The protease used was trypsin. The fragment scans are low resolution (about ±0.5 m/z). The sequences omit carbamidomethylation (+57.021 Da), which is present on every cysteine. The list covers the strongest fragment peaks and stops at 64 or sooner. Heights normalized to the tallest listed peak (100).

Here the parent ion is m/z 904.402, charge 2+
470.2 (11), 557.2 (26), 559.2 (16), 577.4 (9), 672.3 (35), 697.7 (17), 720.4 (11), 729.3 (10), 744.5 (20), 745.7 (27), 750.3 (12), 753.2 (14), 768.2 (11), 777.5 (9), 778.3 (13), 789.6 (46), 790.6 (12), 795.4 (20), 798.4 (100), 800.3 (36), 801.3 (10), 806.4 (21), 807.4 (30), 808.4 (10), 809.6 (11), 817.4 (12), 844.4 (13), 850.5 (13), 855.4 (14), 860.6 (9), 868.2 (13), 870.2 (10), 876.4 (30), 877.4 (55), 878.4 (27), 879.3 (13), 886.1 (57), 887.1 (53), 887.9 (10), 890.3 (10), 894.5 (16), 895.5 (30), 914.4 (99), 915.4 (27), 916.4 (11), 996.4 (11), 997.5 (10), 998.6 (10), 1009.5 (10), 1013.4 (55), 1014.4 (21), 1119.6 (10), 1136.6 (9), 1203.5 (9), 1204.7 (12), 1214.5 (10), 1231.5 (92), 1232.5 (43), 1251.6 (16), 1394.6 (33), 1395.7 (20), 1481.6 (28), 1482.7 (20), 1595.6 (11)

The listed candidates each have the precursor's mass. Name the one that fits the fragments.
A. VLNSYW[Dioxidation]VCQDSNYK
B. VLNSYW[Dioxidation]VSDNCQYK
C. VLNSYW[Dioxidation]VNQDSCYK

C

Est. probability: 90%
Annotation: 470.2 = y3 +CYK | 557.2 = y4 +S | 672.3 = y5 +D | 800.3 = y6 +Q | 914.4 = y7 +N | 1013.4 = y8 +V | 1231.5 = y9 +W[Dioxidation] | 1394.6 = y10 +Y | 697.7 = y10^2 | 1481.6 = y11 +S | 1595.6 = y12 +N | 798.4 = y12^2 | 577.4 = b5 | 795.4 = b6 +W[Dioxidation] | 894.5 = b7 +V | 1136.6 = b9 +NQ | 1251.6 = b10 +D | 996.4 = y8-NH3 | 559.2 = b5-H2O | 778.3 = b6-NH3 | 876.4 = b7-H2O | 877.4 = b7-NH3 | 1119.6 = b9-NH3 | 895.5 = precursor-H2O^2 | 801.3 = y6 isotope | 878.4 = b7-NH3 isotope | 915.4 = y7 isotope | 1014.4 = y8 isotope | 1232.5 = y9 isotope | 1395.7 = y10 isotope | 1482.7 = y11 isotope